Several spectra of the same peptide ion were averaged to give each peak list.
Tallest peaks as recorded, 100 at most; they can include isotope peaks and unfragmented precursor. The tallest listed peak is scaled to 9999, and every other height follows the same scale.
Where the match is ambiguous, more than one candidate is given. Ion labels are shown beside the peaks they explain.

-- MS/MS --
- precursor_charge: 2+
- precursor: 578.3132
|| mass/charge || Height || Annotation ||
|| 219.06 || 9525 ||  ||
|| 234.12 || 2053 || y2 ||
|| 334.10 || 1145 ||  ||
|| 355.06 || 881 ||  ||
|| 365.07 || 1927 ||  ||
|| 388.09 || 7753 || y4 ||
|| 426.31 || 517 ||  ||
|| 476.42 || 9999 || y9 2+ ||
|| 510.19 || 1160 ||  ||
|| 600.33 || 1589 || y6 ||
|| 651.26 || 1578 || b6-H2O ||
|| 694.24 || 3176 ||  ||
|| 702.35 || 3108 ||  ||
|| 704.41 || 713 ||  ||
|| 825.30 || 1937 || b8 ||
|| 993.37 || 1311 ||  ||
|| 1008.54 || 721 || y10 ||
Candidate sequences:
#1 M(+15.99)GHITIVGPSK (very high)
Monoisotopic mass: 1154.6118 Da
Intensity explained: 52%
Cleavages seen: 6 of 10
Order not shown by the fragments: H3-T5, I6-V7, S10-K11

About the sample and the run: Derived from Zea mays. For these spectra the fragmentation method was HCD. Low-resolution MS/MS; allow 0.5 m/z on fragment masses.